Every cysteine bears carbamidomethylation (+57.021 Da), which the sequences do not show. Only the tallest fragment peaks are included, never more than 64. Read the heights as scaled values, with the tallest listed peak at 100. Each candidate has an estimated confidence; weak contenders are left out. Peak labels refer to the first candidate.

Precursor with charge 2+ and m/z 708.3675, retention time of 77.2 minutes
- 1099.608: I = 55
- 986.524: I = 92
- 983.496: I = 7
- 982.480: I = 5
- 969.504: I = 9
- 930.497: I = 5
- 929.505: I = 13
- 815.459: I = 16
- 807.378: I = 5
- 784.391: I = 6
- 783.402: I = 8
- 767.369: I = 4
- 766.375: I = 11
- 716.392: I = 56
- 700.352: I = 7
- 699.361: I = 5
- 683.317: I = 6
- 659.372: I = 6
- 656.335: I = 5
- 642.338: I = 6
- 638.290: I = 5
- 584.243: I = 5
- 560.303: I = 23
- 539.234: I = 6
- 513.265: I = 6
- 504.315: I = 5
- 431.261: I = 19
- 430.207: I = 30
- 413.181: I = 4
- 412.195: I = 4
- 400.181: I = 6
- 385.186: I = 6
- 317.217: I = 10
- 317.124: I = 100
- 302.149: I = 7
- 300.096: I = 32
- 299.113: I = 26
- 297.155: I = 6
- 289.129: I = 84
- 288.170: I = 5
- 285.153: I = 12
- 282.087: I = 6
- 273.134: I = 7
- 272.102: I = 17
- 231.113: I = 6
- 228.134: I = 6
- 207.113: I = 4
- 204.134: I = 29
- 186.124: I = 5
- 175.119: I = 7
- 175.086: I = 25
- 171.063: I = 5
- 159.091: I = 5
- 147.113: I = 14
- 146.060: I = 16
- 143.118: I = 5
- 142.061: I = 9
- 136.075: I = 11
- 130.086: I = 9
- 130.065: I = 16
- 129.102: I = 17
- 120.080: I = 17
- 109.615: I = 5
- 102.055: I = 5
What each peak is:
* 147.113 = y1 +K
* 204.134 = y2 +G
* 317.217 = y3 +I
* 431.261 = y4 +N
* 560.303 = y5 +E
* 659.372 = y6 +V
* 716.392 = y7 +G
* 815.459 = y8 +V
* 929.505 = y9 +N
* 986.524 = y10 +G
* 1099.608 = y11 +I
* 317.124 = b2 +NW[Oxidation]
* 430.207 = b3 +I
* 129.102 = y1-H2O
* 130.086 = y1-NH3
* 186.124 = y2-H2O
* 642.338 = y6-NH3
* 969.504 = y10-NH3
* 299.113 = b2-H2O
* 300.096 = b2-NH3
* 412.195 = b3-H2O
* 413.181 = b3-NH3
* 584.243 = b5-NH3
* 683.317 = b6-NH3
* 289.129 = a2
* 699.361 = parent-H2O²⁺
* 228.134 = internal NI
* 285.153 = internal IGN
* 400.181 = internal GVEN
* 102.055 = immonium E
* 159.091 = immonium W
Sequence: NW[Oxidation]IGNVGVENIGK (75%) or none of these (25%)
Measured neutral mass: 1414.720 Da

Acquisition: Source species: Marchantia polymorpha. Sample conditions: run type: fraction series; material: thallus with rhizoids; pooled conditions: Tak-1, Tak-2, Mpfer-1, Mpmri-1; extract: strong cation exchange fractionation; fraction: SCX fraction 7. Proteins were digested with trypsin. Peptides were fragmented with HCD and the spectra were recorded on Q Exactive Plus.